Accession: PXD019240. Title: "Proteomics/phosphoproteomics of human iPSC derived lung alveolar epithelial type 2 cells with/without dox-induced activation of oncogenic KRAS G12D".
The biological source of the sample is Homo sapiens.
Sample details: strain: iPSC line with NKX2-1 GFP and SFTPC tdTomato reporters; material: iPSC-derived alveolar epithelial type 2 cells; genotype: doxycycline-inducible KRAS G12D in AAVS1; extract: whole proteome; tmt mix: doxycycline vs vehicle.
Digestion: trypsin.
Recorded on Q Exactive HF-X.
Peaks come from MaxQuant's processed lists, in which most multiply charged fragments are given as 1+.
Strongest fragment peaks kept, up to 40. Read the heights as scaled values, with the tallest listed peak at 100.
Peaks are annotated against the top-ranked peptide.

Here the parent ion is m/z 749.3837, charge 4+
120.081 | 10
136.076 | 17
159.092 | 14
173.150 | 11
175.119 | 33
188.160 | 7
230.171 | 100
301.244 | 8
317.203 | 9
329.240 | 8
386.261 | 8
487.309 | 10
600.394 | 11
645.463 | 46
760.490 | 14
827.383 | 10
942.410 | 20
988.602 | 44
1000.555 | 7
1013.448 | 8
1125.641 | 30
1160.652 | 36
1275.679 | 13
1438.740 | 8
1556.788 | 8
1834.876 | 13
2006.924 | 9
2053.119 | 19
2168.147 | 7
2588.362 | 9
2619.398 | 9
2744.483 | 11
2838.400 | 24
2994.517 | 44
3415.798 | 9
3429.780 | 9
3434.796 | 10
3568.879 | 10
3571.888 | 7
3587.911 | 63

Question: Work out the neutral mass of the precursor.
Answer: Result 2993.506 Da; calc: (m/z − 1.00728) × 4.

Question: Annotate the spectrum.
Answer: y1 at 175.12, y3 at 645.46, y4 at 760.49, y6 at 988.60, y8 at 1160.65, y9 at 1275.68, y10 at 1438.74, y13 at 2053.12, y14 at 2168.15, b1 at 317.20, b5 at 827.38, b6 at 942.41, b7 at 1013.45, b9 at 1556.79, b11 at 1834.88, b13 at 2006.92, precursor at 2994.52, Y immonium at 136.08, W immonium at 159.09, cleaved tag at 230.17

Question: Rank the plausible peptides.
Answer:
* (tmt)-SYTMDDAWK(tmt)YN(deam)GDVEDIK(tmt)R, 99%